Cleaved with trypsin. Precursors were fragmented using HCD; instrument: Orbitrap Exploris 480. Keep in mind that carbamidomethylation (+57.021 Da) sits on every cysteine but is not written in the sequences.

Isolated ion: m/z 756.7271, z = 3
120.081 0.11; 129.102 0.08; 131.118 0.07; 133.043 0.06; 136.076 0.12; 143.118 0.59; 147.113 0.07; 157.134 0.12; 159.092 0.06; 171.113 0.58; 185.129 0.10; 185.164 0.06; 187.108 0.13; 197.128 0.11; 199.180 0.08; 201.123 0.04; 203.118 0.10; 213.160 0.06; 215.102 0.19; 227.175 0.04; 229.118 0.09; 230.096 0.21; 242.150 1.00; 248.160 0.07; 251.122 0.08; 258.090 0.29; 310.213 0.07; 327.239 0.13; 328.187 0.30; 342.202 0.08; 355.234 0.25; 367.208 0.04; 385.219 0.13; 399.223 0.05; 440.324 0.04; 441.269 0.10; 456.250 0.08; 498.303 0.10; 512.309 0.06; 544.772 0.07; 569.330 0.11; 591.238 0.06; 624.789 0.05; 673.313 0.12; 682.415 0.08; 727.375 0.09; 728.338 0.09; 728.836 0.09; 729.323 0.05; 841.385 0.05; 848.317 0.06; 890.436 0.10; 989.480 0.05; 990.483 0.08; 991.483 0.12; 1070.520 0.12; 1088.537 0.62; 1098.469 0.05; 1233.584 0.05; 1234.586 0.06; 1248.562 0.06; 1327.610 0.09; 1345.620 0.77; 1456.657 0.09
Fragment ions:
129.102 y1-H2O
133.043 imm. C(cam)
136.076 imm. Y
143.118 a2
147.113 y1
157.134 internal-LA-CO
171.113 b2
185.129 internal-LA
185.164 internal-VL-CO
187.108 internal-DV-CO
199.180 internal-LI-CO
201.123 internal-ID-CO
213.160 internal-VL
215.102 internal-DV
227.175 internal-LI
229.118 internal-ID
230.096 internal-PC-CO
242.150 b3
248.160 y2
258.090 internal-PC
327.239 a4
328.187 internal-IDV
342.202 internal-LID
355.234 b4
367.208 y3-H2O
385.219 y3
441.269 internal-LIDV
498.303 y4
544.772 y9++
591.238 internal-PTYND
624.789 y10++
673.313 y11++
682.415 b7
727.375 y6
728.338 y12-H2O++
728.836 y12-NH3++
890.436 y7
991.483 y8
1070.520 y9-H2O
1088.537 y9
1248.562 y10
1327.610 y11-H2O
1345.620 y11
1456.657 y12-NH3
Sequence: GLALIDVLQPCPTYNDIHTK - 0.99
PTMs: only the fixed ones; Formula: C101H162N26O31S; Error: -1.1 ppm; Matched intensity: 85%; Cleavages seen: 14 of 19